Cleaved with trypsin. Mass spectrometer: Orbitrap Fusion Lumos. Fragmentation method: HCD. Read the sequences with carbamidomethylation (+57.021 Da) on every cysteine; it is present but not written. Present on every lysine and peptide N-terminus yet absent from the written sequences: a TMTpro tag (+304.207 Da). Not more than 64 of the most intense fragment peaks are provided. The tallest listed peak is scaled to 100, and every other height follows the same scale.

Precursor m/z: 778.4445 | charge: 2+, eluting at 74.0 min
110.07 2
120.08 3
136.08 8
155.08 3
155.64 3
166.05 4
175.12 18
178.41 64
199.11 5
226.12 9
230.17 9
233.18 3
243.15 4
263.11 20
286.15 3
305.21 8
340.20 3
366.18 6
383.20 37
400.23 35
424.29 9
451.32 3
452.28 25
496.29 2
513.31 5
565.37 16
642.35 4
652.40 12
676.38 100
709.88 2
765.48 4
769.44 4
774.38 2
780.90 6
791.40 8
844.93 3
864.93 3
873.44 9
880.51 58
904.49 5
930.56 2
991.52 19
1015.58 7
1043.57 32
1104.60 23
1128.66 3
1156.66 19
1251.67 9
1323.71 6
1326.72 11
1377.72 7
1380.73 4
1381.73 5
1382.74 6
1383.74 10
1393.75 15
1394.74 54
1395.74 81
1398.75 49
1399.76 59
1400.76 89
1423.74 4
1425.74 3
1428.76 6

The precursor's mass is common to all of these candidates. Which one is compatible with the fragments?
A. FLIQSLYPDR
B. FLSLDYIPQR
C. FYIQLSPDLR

Pick B, FLSLDYIPQR. In terms of matched b and y ions, the counts are 5 for A, 15 for B and 3 for C.

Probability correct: 99%
Interpreted peaks: y1 +R 175.12 | y3 +PQ 400.23 | y4 +I 513.31 | y5 +Y 676.38 | y6 +D 791.40 | y7 +L 904.49 | y8 +S 991.52 | y9 +L 1104.60 | b1 +F 452.28 | b2 +L 565.37 | b3 +S 652.40 | b4 +L 765.48 | b5 +D 880.51 | b6 +Y 1043.57 | b7 +I 1156.66 | y2-NH3 286.15 | y3-NH3 383.20 | y4-NH3 496.29 | y6-NH3 774.38 | a1 424.29 | a6 1015.58 | a7 1128.66 | p-H2O 2+ 769.44 | internal PQ 226.12 | immonium F 120.08 | immonium Y 136.08 | whole tag 305.21